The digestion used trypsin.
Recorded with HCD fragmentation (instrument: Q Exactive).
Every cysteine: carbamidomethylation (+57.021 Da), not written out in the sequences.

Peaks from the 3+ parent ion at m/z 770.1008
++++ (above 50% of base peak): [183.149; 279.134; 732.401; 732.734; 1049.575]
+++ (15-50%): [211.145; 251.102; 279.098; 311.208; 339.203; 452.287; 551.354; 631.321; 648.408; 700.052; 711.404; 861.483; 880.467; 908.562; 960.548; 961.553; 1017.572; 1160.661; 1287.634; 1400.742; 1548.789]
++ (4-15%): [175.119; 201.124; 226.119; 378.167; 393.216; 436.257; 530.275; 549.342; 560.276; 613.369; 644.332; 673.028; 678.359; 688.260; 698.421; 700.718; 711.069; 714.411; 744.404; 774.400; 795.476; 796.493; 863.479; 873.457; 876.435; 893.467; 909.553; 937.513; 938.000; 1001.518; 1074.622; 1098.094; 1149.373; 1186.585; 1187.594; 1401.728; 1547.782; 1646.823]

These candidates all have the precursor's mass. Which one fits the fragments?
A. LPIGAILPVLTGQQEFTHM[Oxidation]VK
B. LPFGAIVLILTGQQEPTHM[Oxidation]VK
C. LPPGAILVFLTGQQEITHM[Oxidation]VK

Best fit: C
Counting the matched b and y ions gives 7 for A, 7 for B and 19 for C.

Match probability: 0.99
Ions assigned: a2 = 183.149, b2 = 211.145, int PGA = 226.119, int PGAI = 339.203, y3 = 393.216, b5 = 436.257, int PGAIL = 452.287, y4 = 530.275, b6 = 549.342, int PGAILV = 551.354, y5 = 631.321, y11(2+) = 644.332, y19(3+) = 700.052, y20(3+) = 732.401, y20(3+)+i = 732.734, y6 = 744.404, y13(2+) = 774.400, y7 = 873.457, y15(2+) = 880.467, b9 = 908.562, y8-CH4SO = 937.513, y8 = 1001.518, y19-CH4SO(2+) = 1017.572, y19(2+) = 1049.575, y20(2+) = 1098.094, y10 = 1186.585, y10+i = 1187.594, y11 = 1287.634, y12 = 1400.742, y13 = 1547.782, y13+i = 1548.789